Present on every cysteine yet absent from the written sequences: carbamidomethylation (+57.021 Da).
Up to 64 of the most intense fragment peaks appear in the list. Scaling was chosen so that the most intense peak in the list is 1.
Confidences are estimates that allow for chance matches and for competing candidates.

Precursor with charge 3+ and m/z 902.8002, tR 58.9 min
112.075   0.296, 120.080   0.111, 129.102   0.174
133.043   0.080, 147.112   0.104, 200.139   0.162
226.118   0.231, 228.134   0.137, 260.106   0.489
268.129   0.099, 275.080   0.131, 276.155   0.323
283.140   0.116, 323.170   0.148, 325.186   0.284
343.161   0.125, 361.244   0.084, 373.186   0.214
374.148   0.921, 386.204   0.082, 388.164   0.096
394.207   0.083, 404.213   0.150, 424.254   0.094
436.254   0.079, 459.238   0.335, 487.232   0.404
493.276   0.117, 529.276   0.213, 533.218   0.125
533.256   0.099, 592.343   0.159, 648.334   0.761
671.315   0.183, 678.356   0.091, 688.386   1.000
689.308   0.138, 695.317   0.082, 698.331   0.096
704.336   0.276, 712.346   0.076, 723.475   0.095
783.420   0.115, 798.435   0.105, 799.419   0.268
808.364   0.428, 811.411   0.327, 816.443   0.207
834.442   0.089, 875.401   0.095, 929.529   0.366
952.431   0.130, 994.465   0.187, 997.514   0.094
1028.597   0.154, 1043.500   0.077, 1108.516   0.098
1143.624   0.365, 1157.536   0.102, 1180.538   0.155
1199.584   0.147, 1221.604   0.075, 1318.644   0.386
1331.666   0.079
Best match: GVPPQLGNACNLDNLDVLQPTETIK
Match confidence: low, 50%
Alternatives: GVPPQIGNACNLDNLDVLQPTETIK - low, 50%
Annotated peaks under the best match: 129.10 is a2, 133.04 is imm. C(cam), 147.11 is y1, 323.17 is int. PPQ, 343.16 is int. NLD, 361.24 is y3, 388.16 is int. CNL, 436.25 is int. PPQL, 493.28 is int. PPQLG, 592.34 is b6, 688.39 is y6, 798.44 is y7-H2O, 799.42 is y7-NH3, 816.44 is y7, 834.44 is b9, 929.53 is y8, 1028.60 is y9, 1108.52 is b11, 1143.62 is y10, 1221.60 is b12

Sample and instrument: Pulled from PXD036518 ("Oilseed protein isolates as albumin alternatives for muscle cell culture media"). Sample conditions: organism: Brassica napus; material: rapeseed protein isolate; extract: alkaline extraction, acid precipitation, soluble at pH 7.2, ultrafiltration 3 kDa. The digestion used trypsin. The instrument in this experiment was Orbitrap Exploris 480; ions were fragmented by HCD.